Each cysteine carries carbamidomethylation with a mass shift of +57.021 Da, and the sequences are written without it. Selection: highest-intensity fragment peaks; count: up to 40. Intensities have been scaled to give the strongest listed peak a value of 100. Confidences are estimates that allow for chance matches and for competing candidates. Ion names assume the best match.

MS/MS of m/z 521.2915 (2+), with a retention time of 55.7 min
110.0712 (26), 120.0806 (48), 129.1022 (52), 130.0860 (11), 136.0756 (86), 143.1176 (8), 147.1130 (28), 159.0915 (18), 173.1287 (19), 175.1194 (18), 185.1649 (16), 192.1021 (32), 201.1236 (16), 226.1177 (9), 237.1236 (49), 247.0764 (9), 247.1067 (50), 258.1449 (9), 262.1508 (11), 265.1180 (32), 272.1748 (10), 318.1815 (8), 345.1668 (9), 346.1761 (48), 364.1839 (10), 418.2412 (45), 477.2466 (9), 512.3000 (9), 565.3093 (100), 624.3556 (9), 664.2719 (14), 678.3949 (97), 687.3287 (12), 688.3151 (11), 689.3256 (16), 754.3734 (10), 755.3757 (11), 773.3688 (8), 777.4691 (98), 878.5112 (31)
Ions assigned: 175.1194 (y1 +R), 262.1508 (y2 +S), 418.2412 (y4 +GV), 565.3093 (y5 +F), 678.3949 (y6 +L), 777.4691 (y7 +V), 878.5112 (y8 +T), 265.1180 (b2 +YT), 364.1839 (b3 +V), 247.1067 (b2-H2O), 346.1761 (b3-H2O), 237.1236 (a2), 173.1287 (internal TV-CO), 201.1236 (internal TV), 318.1815 (internal LFG), 120.0806 (imm. F), 136.0756 (imm. Y)
Possible peptides:
1. YTVLFGVSR, 99%
Chemical formula: C49H76N12O13
Monoisotopic mass: 1040.5655 Da
Precursor error: +2.8 ppm
Matched intensity: 69%
Backbone bonds with an ion: 7 of 8
Peptide ends: one end was not made by the enzyme

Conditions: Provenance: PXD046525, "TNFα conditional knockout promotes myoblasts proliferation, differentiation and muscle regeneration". The sample is from Mus musculus. Proteins were proteolysed with trypsin. Tandem mass spectra were obtained on Orbitrap Exploris 480 by means of HCD fragmentation.